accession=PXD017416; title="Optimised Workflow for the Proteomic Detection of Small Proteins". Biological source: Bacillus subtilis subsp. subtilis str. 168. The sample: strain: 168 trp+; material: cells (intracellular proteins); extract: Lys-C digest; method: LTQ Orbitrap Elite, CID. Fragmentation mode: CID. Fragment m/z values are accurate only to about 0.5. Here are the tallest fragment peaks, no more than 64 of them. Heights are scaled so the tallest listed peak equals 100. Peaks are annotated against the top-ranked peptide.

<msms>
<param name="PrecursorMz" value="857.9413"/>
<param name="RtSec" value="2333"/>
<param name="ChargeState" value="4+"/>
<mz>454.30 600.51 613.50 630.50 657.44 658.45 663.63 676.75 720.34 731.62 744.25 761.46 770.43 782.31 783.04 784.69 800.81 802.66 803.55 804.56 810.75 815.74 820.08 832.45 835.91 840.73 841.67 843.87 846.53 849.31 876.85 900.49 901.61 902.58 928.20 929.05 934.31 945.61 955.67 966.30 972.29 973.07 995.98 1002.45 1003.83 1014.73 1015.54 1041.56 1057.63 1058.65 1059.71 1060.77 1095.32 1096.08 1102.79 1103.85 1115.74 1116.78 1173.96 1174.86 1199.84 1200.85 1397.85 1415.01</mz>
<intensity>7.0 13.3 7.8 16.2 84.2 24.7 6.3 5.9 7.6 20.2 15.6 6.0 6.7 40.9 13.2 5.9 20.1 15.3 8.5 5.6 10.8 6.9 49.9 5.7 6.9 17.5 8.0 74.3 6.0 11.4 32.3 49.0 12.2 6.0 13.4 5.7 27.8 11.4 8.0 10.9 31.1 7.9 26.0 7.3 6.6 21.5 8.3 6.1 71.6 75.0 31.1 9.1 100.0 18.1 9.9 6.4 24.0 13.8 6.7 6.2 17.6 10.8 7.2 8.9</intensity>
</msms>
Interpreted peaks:
630.50,y6
731.62,y7 +T
802.66,y8 +A
945.61,b9
663.63,b12++ +HRS
782.31,b22+++
820.08,b23+++ +I
843.87,b24+++ +A
876.85,b25+++ +V
900.49,b26+++ +A
995.98,b29+++ +TNA
1057.63,b31+++ +GQ
1095.32,b32+++ +I
613.50,y6-NH3
784.69,y8-H2O
955.67,y10-NH3
840.73,b8-H2O
972.29,b28+++ or b18++
803.55,y8 iso1
Peptide: [+26.0157]-RAGYTAVISHRSGETEDSTIADIAVATNAGQIK (more likely than not, 70%)
Precursor neutral mass: 3427.736 Da